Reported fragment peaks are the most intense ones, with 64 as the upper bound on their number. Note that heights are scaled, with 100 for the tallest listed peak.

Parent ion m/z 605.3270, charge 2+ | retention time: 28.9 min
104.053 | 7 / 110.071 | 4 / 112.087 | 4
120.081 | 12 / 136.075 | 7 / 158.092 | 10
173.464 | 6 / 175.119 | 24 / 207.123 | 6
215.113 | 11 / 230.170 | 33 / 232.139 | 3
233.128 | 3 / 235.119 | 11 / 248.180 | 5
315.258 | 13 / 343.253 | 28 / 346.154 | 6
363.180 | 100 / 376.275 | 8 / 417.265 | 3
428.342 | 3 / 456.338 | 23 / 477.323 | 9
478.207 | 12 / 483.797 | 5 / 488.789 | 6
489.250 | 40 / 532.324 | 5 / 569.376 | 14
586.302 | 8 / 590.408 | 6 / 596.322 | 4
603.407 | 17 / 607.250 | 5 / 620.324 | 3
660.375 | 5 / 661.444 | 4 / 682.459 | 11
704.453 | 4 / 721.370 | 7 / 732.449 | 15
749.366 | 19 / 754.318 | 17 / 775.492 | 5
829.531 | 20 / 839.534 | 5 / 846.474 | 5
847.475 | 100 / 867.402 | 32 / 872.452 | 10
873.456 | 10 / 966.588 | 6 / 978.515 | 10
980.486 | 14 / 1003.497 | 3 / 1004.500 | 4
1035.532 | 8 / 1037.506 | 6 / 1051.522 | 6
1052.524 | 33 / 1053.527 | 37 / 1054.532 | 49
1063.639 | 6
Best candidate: [TMT6plex]-LLFEDMGR
Assignment confidence: 99%
Competing matches: -
Modifications: a TMT 6/10/11-plex tag on the N-terminus
Matched intensity: 55%
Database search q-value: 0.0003
Protein match: Putative vacuolar protein sorting-associated protein (CTHT_0068290, G0SH11)
Position in protein: 498-505
Taxon: Chaetomium thermophilum
Precursor neutral mass: 1208.639 Da
Residues the ladder does not order: none
Ions assigned:
  104.05 imm. M
  112.09 imm. R-NH3
  120.08 imm. F
  158.09 y1-NH3
  175.12 y1
  215.11 y2-NH3
  230.17 cleaved tag
  232.14 y2
  315.26 a1
  343.25 b1
  346.15 y3-NH3
  363.18 y3
  428.34 a2
  456.34 b2
  478.21 y4
  596.32 precursor-H2O^2
  603.41 b3
  607.25 y5
  704.45 a4
  732.45 b4
  754.32 y6
  847.48 b5
  867.40 y7
  978.52 b6
  1035.53 b7
Further peaks fit a co-eluting peptide: [TMT6plex]-TISEPDMFALTK[TMT6plex], charge 3, m/z 604.34; its peaks: y1 376.28, y2 477.32, y3 590.41, b4 660.38, y4 661.44, b6 872.45, b7 1003.50

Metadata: Derived from Thermochaetoides thermophila. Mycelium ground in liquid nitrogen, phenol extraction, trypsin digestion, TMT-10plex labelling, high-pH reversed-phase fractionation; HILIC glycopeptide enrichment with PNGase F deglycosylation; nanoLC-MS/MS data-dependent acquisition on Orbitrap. Protease used: trypsin. Fragment spectra were generated by HCD and measured on Q Exactive Plus.